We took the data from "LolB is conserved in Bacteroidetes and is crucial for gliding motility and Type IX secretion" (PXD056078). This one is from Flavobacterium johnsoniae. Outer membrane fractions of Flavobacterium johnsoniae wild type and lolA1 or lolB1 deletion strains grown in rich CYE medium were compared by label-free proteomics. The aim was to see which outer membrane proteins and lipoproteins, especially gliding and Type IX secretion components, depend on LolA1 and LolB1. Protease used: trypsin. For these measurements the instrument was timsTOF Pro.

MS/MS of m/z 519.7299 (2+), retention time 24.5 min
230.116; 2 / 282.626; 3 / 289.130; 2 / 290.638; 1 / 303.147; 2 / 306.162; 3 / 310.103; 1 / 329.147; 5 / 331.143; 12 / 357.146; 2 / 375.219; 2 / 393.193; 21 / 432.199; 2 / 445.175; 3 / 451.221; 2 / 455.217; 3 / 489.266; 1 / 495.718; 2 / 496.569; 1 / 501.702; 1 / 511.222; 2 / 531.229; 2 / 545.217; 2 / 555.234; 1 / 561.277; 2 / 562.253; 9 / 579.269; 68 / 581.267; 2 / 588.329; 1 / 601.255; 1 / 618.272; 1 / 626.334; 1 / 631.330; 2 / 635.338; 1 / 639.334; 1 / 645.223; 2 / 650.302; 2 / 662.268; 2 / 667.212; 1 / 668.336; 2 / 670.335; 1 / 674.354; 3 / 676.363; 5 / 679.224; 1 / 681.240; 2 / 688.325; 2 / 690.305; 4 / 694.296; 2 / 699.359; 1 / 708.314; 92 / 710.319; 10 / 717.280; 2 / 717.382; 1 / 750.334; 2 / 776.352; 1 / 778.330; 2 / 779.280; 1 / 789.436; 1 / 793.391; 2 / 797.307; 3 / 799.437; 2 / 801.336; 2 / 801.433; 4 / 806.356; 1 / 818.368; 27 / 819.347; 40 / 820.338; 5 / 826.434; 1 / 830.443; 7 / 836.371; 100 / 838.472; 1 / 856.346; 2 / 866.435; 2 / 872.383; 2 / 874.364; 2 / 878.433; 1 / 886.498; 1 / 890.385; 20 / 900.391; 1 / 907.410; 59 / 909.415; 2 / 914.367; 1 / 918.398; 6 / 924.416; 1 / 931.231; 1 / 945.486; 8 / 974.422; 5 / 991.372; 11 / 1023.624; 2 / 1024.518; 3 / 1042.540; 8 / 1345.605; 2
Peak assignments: 289.13 (y2-NH3), 303.15 (a3), 306.16 (y2), 329.15 (int. AQE), 331.14 (b3), 393.19 (y3), 511.22 (precursor-NH3^2+), 562.25 (y4-NH3), 579.27 (y4), 690.31 (y5-H2O), 708.31 (y5), 818.37 (y6-H2O), 819.35 (y6-NH3), 836.37 (y6), 890.39 (y7-NH3), 907.41 (y7)
Rank 1: MAQEWSMR
Reliability: very high, 99%
Mods: none; Monoisotopic mass: 1037.4423 Da; Cleavages seen: 6 of 7; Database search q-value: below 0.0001; Observed mass: 1037.445 Da